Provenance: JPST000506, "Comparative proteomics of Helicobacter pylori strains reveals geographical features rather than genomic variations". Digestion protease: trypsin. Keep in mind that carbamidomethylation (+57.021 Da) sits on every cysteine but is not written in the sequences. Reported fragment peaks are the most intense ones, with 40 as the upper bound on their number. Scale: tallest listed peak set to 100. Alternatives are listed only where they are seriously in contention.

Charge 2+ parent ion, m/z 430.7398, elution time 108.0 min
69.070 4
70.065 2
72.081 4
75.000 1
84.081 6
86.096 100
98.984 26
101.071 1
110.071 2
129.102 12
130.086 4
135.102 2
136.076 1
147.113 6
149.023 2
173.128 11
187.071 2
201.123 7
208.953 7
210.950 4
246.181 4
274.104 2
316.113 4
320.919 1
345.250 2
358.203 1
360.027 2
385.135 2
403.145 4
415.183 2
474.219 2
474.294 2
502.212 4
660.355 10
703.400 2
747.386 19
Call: LSGEEVVK (prob. 70%); or ISGEEVVK (prob. 25%)
Leucine and isoleucine cannot be told apart here.
Precursor neutral mass: 859.465 Da
Ions assigned, assuming the first:
ion	m/z
imm V	72.081
imm K-17	84.081
imm L/I	86.096
y1-18	129.102
y1-17	130.086
y1	147.113
a2	173.128
internal-GE	187.071
b2	201.123
y2	246.181
internal-SGE	274.104
internal-GEE	316.113
y3	345.250
internal-SGEE	403.145
internal-GEEV	415.183
y4	474.294
y6	660.355
y7	747.386